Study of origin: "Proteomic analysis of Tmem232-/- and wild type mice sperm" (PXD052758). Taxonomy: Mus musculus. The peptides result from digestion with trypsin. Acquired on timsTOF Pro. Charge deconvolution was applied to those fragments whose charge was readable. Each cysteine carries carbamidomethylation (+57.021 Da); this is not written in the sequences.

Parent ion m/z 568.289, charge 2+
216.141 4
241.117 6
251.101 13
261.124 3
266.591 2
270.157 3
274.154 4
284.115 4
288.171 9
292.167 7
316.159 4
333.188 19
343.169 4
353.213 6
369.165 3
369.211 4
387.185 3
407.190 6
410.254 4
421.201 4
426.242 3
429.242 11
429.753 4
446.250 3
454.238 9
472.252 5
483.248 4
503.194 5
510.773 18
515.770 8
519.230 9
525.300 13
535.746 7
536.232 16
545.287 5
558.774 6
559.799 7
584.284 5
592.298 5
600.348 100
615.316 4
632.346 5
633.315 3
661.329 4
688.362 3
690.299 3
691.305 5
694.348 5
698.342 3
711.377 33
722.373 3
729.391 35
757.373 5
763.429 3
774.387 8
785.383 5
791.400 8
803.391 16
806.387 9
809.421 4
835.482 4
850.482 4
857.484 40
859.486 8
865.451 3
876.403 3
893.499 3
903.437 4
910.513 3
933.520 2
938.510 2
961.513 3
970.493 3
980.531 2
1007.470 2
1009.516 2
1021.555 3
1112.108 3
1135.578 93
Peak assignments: y2 +WK = 333.188; y5 +PGI = 600.348; y6 +E = 729.391; y7 +K = 857.484; y7++ = 429.242; y8++ +Y = 510.773; b3 +DYK = 407.190; b4 +E = 536.232; b6 +PG = 690.299; b7 +I = 803.391; y2-NH3 = 316.159; y5-NH3++ = 292.167; y6-H2O = 711.377; b7-H2O = 785.383; a2 = 251.101; precursor = 1135.578
Plausible peptides:
1) DYKEPGIWK (very strong, 99%)
Mods: none
Calculated monoisotopic mass: 1134.5710 Da
Backbone bonds with an ion: 6 of 8
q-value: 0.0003
Protein match: Flavin-containing monooxygenase 3 (Fmo3, P97501)
Position in protein: 175-183
Organism: Mus musculus